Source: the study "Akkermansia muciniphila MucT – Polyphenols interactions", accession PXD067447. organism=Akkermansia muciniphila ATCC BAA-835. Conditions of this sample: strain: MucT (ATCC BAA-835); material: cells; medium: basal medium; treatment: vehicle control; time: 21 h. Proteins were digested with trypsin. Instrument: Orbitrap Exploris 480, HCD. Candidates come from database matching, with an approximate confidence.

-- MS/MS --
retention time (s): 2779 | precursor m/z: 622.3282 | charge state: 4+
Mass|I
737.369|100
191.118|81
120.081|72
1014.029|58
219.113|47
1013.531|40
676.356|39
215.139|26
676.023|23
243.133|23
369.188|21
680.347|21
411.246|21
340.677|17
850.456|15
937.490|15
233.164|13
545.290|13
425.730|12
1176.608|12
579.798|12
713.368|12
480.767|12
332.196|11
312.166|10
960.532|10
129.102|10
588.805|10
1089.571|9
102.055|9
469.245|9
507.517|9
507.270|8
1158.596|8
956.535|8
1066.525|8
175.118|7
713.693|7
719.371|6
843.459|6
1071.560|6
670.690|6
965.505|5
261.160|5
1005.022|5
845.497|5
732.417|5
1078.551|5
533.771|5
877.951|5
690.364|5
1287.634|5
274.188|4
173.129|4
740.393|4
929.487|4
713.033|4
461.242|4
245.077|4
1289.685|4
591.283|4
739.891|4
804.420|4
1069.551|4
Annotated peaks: 175.118 y1 +R; 274.188 y2 +V; 411.246 y3 +H; 312.166 y5++ +PD; 680.347 y6 +G; 340.677 y6++; 737.369 y7 +G; 369.188 y7++; 850.456 y8 +L; 425.730 y8++; 937.490 y9 +S; 469.245 y9++; 1066.525 y10 +E; 533.771 y10++; 591.283 y11++ +D; 929.487 y16++; 1013.531 y18++ +PA; 676.023 y18+++; 219.113 b2 +AF; 332.196 b3 +I; 461.242 b4 +E; 1005.022 y18-NH3++; 1069.551 y19-NH3++; 191.118 a2; 215.139 int(IE-CO); 233.164 int(FI-CO); 243.133 int(IE); 245.077 int(DE); 261.160 int(FI); 732.417 int(PAFRLF); 102.055 imm E; 120.081 imm F; 676.356 y18+++ iso1; 1014.029 y18++ iso1
Interpretation: AFIEPAFRLFLDESLGGPDHVR
Confidence: near certain
Formula: C115H172N30O32
Calculated mass: 2485.2754 Da
Bond coverage: 14 of 21
Source protein: Transcriptional regulator, TetR family (Amuc_0377, B2UNA4)
Location: 96-117
Observed mass: 2485.284 Da